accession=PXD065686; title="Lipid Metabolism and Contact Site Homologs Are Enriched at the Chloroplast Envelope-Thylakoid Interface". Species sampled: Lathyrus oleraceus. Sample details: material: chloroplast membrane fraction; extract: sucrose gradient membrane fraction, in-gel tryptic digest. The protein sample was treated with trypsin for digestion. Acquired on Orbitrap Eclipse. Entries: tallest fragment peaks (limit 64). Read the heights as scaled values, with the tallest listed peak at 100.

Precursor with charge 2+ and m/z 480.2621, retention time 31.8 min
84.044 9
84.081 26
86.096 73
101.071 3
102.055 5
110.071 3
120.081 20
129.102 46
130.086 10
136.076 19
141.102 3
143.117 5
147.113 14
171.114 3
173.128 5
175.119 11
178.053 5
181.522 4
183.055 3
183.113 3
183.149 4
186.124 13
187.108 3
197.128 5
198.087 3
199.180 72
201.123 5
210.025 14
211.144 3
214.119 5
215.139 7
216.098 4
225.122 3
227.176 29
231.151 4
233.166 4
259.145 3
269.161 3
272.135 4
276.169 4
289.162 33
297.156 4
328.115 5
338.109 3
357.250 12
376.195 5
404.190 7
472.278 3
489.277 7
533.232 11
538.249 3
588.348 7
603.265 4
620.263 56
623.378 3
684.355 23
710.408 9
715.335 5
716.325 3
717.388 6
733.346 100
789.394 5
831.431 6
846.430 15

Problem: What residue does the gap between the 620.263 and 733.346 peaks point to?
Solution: Here the gap is 113.083, a match for leucine or isoleucine (L/I) with its residue mass of 113.084.

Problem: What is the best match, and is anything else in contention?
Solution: LLLSEDNR
Reliability: almost certain

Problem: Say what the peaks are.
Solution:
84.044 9 imm(E-H2O)
84.081 26 ?
86.096 73 imm(L/I)
101.071 3 ?
102.055 5 imm(E)
110.071 3 ?
120.081 20 ?
129.102 46 ?
130.086 10 ?
136.076 19 ?
141.102 3 ?
143.117 5 ?
147.113 14 ?
171.114 3 ?
173.128 5 internal LS-CO
175.119 11 y1
178.053 5 ?
181.522 4 ?
183.055 3 ?
183.113 3 internal LS-H2O
183.149 4 ?
186.124 13 ?
187.108 3 ?
197.128 5 ?
198.087 3 ?
199.180 72 a2
201.123 5 internal LS
210.025 14 ?
211.144 3 ?
214.119 5 ?
215.139 7 ?
216.098 4 ?
225.122 3 ?
227.176 29 b2
231.151 4 ?
233.166 4 ?
259.145 3 ?
269.161 3 ?
272.135 4 y2-NH3
276.169 4 ?
289.162 33 y2
297.156 4 ?
328.115 5 ?
338.109 3 ?
357.250 12 ?
376.195 5 ?
404.190 7 y3
472.278 3 ?
489.277 7 ?
533.232 11 y4
538.249 3 ?
588.348 7 ?
603.265 4 ?
620.263 56 y5
623.378 3 ?
684.355 23 ?
710.408 9 ?
715.335 5 y6-H2O
716.325 3 y6-NH3
717.388 6 ?
733.346 100 y6
789.394 5 ?
831.431 6 ?
846.430 15 y7

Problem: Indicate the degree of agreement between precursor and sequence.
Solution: m/z calculated: 480.2615. Resulting error: +1.3 ppm.

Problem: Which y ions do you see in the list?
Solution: y1, y2, y3, y4, y5, y6 and y7.

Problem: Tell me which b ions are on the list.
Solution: b2.